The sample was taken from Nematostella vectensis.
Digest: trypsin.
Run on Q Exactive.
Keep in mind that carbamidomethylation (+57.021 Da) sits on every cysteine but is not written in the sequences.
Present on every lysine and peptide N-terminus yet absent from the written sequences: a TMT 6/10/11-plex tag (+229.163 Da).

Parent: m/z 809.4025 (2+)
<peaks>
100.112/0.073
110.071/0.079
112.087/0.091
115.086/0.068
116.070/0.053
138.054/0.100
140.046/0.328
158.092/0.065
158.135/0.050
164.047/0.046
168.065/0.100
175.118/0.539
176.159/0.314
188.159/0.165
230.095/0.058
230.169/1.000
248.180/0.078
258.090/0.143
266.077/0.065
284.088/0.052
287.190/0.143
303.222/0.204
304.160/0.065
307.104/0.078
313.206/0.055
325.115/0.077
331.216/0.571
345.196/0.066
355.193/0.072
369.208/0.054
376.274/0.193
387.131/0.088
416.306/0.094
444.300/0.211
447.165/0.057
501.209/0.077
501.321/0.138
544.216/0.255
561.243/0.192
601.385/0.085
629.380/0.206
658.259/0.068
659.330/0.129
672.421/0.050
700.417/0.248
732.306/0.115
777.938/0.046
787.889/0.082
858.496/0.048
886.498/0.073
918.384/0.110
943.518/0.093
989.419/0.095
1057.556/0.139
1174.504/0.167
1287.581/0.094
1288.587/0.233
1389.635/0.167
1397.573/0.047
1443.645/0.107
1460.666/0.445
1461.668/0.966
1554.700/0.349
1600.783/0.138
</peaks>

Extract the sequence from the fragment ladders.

The precursor sits at m/z 809.4025 with charge 2+, so the neutral mass is 1616.790 Da.

y-ion ladder, read starting at the C-terminus, from H2O plus a proton (19.018):
y1 175.118: +156.100 = R
y2 304.160: +129.042 = E
y4 561.243: +257.083 = a mass that would fit C(+57.02) + P, or E + Q
y6 732.306: +171.063 = a mass that would fit G + N
y7 918.384: +186.078 = W
y8 989.419: +71.035 = A
y10 1174.504: +185.085 = a mass that would fit A + N, or G + Q
y11 1287.581: +113.077 = L/I
The whole peptide (MH+) lies 330.22 above the last y ion, matching T with the terminal +229.16

The b ladder begins at 1.007 (a proton) and is read from the N-terminus:
b1 331.216: +330.209 = T with the terminal +229.16
b2 444.300: +113.084 = L/I
b3 501.321: +57.021 = G
b4 629.380: +128.059 = Q
b5 700.417: +71.037 = A
b6 886.498: +186.081 = W
b7 943.518: +57.020 = G
b8 1057.556: +114.038 = N

Combined: TLGQAWGN<gap 257.083>ER. These steps give only the mass of each gap. L = Leu or Ile.

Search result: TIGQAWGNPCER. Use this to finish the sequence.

Gap 257.083 -> PC[Carbamidomethyl] (257.083)
Its calculated mass is 1616.793 Da, and the precursor gives 1616.790.

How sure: 99%
Ions assigned:
intact tag	230.17
b1	331.22
y1	175.12
y4-NH3	544.22
b5	700.42
b2	444.30
b4	629.38
a1	303.22
y4	561.24
y10	1174.50
b8	1057.56
b3	501.32
y6	732.31
y7	918.38
y8	989.42
y11	1287.58
a2	416.31
b7	943.52
immonium R-NH3	112.09
PCE internal	387.13
a4	601.39
b6	886.50
y5-NH3	658.26
y1-NH3	158.09
y2	304.16
y3-NH3	447.17
a5	672.42
a6	858.50